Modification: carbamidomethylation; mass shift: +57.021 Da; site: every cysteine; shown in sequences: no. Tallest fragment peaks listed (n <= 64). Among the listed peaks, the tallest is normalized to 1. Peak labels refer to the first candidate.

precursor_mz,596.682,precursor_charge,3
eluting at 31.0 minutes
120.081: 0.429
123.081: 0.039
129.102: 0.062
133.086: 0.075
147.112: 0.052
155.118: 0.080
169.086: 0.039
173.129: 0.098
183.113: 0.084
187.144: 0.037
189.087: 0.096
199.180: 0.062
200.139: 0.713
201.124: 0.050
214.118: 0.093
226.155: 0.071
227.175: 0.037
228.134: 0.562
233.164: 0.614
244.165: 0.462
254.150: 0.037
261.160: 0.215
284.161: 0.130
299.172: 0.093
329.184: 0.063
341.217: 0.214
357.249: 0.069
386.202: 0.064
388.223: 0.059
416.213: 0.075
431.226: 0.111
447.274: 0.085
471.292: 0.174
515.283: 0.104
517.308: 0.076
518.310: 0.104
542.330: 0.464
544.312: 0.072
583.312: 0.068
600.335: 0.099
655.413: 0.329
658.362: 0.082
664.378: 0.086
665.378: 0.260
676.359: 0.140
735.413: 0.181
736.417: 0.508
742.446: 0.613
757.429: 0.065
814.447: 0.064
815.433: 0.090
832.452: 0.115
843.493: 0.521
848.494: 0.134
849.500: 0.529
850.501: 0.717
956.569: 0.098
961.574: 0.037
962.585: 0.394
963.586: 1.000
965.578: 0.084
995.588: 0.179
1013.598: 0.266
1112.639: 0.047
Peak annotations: 120.081 = F immonium, 129.102 = y1-H2O, 147.112 = y1, 173.129 = LS-CO internal, 183.113 = LS-H2O internal, 189.087 = ST internal, 200.139 = IN-CO internal, 201.124 = LS internal, 214.118 = NV internal, 226.155 = y2-H2O, 228.134 = IN internal, 233.164 = a2, 244.165 = y2, 261.160 = b2, 299.172 = IAN internal, 329.184 = TIN internal, 357.249 = y3, 386.202 = SIAN internal, 416.213 = STIN internal, 431.226 = b4-H2O, 471.292 = y4, 542.330 = y5, 544.312 = b5-H2O, 655.413 = y6, 676.359 = b6, 742.446 = y7, 757.429 = b7-H2O, 814.447 = b8-H2O, 815.433 = b8-NH3, 832.452 = b8, 843.493 = y8, 956.569 = y9, 995.588 = y10-H2O, 1013.598 = y10
Interpretation: FLSTINVGLTSIANLPK, 0.99
Chemical formula: C82H138N20O24 | Theoretical neutral mass: 1787.0193 Da | Cleavages seen: 12 of 16 | Taxon: Homo sapiens | Observed mass: 1787.024 Da

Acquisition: The sample originates from Homo sapiens. Recorded for this sample: run type: fraction series; strain: HEK293; material: cells; fraction: 18. Peptides were fragmented with HCD.